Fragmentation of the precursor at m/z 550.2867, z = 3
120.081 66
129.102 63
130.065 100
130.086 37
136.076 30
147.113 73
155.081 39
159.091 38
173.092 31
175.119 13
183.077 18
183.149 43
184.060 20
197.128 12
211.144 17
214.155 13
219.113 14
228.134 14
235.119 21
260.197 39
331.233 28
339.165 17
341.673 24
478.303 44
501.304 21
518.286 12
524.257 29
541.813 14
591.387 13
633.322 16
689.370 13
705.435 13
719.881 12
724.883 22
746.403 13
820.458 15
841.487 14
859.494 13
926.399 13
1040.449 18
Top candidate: EAANRWTDNIFAIK [99%]
Precursor mass error: +0.8 ppm | Explained intensity: 55% | Bonds covered: 9 of 13 | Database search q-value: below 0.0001 | Protein's organism: Homo sapiens | Neutral mass: 1647.838 Da | Order not fixed by the main ion series: E1-A2, N4-T7
Identified fragments:
* 147.11 = y1
* 260.20 = y2
* 331.23 = y3
* 478.30 = y4
* 591.39 = y5
* 705.44 = y6
* 820.46 = y7
* 689.37 = y11 2+
* 724.88 = y12 2+
* 129.10 = y1-H2O
* 130.09 = y1-NH3
* 183.08 = b2-H2O
* 524.26 = b5-H2O
* 1040.45 = b9-H2O
* 173.09 = a2
* 219.11 = int FA
* 228.13 = int NI
* 120.08 = Imm-F
* 159.09 = Imm-W

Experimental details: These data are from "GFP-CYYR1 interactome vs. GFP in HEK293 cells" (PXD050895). The sample originates from Homo sapiens. The sample: strain: HEK293; material: cell lysate; extract: GFP-Trap affinity pull-down. For digestion, trypsin was used. For these measurements the instrument was Q Exactive HF-X and fragmentation was done by HCD.